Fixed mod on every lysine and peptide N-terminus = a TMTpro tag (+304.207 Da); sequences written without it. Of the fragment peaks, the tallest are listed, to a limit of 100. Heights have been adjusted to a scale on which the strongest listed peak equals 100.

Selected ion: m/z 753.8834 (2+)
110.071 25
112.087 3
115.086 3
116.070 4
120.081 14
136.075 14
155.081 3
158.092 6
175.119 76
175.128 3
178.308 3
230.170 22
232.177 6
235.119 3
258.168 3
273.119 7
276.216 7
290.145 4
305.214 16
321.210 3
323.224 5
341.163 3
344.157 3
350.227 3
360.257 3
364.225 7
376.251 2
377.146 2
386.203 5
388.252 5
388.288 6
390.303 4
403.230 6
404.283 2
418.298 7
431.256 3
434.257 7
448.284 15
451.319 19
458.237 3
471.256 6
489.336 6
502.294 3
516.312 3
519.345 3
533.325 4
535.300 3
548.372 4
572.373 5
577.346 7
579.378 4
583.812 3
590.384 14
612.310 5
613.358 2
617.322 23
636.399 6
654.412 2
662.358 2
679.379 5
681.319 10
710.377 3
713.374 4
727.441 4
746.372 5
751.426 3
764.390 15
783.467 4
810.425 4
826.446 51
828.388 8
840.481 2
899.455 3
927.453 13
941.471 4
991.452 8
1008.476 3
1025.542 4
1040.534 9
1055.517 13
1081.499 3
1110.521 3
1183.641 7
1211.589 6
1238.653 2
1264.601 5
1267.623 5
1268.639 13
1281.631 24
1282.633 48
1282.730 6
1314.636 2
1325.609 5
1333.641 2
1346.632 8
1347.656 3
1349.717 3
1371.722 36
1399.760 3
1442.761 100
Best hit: M[+15.9949]NDFYILDR [0.99]
Modified residues: oxidation on M1
Calculated monoisotopic mass: 1505.7509 Da
Precursor error: +0.9 ppm
Matched intensity: 36%
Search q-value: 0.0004
Organism: Mus musculus
Neutral mass: 1505.752 Da
Assigned peaks: 112.087 (immonium R-17) | 120.081 (immonium F) | 136.075 (immonium Y) | 158.092 (y1-17) | 175.119 (y1) | 273.119 (y2-17) | 290.145 (y2) | 305.214 (cleaved tag) | 377.146 (internal NDF) | 386.203 (y3-17) | 403.230 (y3) | 502.294 (b2-64) | 516.312 (y4) | 617.322 (b3-64) | 679.379 (y5) | 681.319 (b3) | 764.390 (b4-64) | 826.446 (y6) | 828.388 (b4) | 927.453 (b5-64) | 941.471 (y7) | 991.452 (b5) | 1040.534 (b6-64) | 1055.517 (y8) | 1314.636 (b8-18)

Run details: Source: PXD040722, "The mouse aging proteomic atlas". Taxonomy: Mus musculus. Sample conditions: strain: C57BL/6J; genotype: wild type; mixed in run: ages 6, 15, 24 and 30 months. Enzyme used for proteolysis: trypsin. Instrument: Orbitrap Fusion Lumos.